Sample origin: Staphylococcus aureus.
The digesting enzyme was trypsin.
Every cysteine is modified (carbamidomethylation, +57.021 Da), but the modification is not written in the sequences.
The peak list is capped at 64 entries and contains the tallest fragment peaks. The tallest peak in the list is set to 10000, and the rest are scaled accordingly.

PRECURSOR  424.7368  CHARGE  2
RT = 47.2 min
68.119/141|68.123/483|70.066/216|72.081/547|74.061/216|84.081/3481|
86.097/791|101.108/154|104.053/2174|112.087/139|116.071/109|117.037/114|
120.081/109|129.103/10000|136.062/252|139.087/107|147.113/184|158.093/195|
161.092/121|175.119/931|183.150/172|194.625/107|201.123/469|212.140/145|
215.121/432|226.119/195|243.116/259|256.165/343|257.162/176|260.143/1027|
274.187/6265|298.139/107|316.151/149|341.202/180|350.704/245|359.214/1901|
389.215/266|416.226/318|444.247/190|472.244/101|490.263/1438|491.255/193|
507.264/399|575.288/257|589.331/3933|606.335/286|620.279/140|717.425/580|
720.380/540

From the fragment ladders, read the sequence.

The 2+ precursor ion, m/z 424.7368, has neutral mass 847.459 Da.

With water plus a proton (19.018) as the starting point, the y ladder from the C-terminus reads:
y1 175.119: +156.101 = R
y2 274.187: +99.068 = V
y3 389.215: +115.028 = D
y4 490.263: +101.048 = T
y5 589.331: +99.068 = V
y6 717.425: +128.094 = K
Going from the last y ion to the whole peptide (MH+): 131.04 = M

The b ions, taken from the N-terminus, build up from a proton (1.007):
b2 260.143: +259.136 = a gap that fits K + M (order open)
b3 359.214: +99.071 = V
b5 575.288: +216.074 = a gap that fits D + T, or E + S (order open)
Whole peptide (MH+, less water) minus the last b ion: 255.17 = a gap that fits R + V (order open)

The sequence assigned to this spectrum is MKVTDVR, and its computed mass is 847.459 Da.

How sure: 99%
Assigned peaks: 175.119: y(1), 274.187: y(2), 389.215: y(3), 490.263: y(4), 589.331: y(5), 717.425: y(6), 260.143: b(2), 359.214: b(3), 575.288: b(5), 158.093: y(1)-17, 257.162: y(2)-17, 350.704: y(6)-17^2+, 243.116: b(2)-17, 341.202: b(3)-18, 416.226: prec-17^2+, 201.123: int(VT), 298.139: int(VTD-18), 316.151: int(VTD), 444.247: int(KVTD), 72.081: immonium V, 74.061: immonium T, 84.081: immonium K-17, 101.108: immonium K, 104.053: immonium M, 112.087: immonium R-17